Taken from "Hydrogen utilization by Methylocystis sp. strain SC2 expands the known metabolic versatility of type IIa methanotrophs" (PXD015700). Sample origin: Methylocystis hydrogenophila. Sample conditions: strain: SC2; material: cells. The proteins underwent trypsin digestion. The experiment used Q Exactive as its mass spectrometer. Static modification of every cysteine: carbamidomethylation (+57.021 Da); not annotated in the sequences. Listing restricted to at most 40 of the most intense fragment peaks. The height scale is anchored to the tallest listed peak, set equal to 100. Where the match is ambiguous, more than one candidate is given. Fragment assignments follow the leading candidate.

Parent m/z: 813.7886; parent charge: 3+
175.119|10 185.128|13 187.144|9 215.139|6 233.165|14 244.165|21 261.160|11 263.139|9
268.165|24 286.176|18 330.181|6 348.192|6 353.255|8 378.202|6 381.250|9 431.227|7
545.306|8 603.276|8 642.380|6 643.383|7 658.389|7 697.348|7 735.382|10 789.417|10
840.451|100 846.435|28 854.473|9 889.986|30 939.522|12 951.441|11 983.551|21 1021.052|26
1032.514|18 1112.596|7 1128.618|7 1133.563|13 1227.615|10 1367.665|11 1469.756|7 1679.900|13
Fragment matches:
y1 175.119
b2 185.128
int(TI-CO) 187.144
int(TI) 215.139
int(YV) 263.139
b3-H2O 268.165
b3 286.176
int(TIY) 378.202
b4-H2O 381.250
y5 545.306
b6-H2O 643.383
y6 658.389
y14^2+ 735.382
y16^2+ 840.451
y17^2+ 889.986
y18^2+ 939.522
y9 983.551
y19^2+ 1021.052
y10 1112.596
y11 1227.615
y14 1469.756
y16 1679.900
Assignment: LATIYVVPLGGKDEPEVLAALDR
Confidence: firm
Alternatives: none close
Modifications: none
Molecular formula: C111H183N27O34
Calculated mass: 2438.3421 Da
Intensity explained: 64%
Observed mass: 2438.344 Da
Residues whose order the peaks leave open: L1-A2, P8-L9, G10-K12, P15-V17, A19-D22